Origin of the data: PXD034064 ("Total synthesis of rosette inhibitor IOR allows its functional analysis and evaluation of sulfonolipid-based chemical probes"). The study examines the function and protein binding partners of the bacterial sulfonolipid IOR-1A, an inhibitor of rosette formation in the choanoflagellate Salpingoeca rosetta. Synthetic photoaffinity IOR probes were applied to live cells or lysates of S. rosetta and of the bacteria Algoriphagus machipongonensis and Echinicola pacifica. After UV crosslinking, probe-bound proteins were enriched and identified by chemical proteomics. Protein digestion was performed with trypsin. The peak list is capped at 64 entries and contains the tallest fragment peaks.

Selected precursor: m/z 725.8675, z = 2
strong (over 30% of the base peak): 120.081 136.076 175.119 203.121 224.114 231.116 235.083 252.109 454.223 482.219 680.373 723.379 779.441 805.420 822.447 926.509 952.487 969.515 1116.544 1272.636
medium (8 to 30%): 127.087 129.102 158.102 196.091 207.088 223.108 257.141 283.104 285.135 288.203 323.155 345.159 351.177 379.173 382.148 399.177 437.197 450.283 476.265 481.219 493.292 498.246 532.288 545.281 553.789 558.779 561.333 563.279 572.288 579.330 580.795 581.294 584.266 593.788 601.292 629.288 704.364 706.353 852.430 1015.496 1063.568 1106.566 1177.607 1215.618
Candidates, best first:
1. MVNHFVTEFK[Carbamyl]R, probability 80%
Measured neutral mass: 1449.720 Da
Fragment annotation: immonium F at 120.081, y1 at 175.119, a2 at 203.121, b2 at 231.116, b3 at 345.159, internal-VNH at 351.177, internal-NHF at 399.177, a4 at 454.223, y3-NH3 at 476.265, b4 at 482.219, y3 at 493.292, internal-VNHF at 498.246, y8-NH3²⁺ at 545.281, y8²⁺ at 553.789, a5 at 601.292, b5 at 629.288, y5-NH3 at 706.353, y5 at 723.379, y6-NH3 at 805.420, y6 at 822.447, y7-NH3 at 952.487, y7 at 969.515, y8 at 1106.566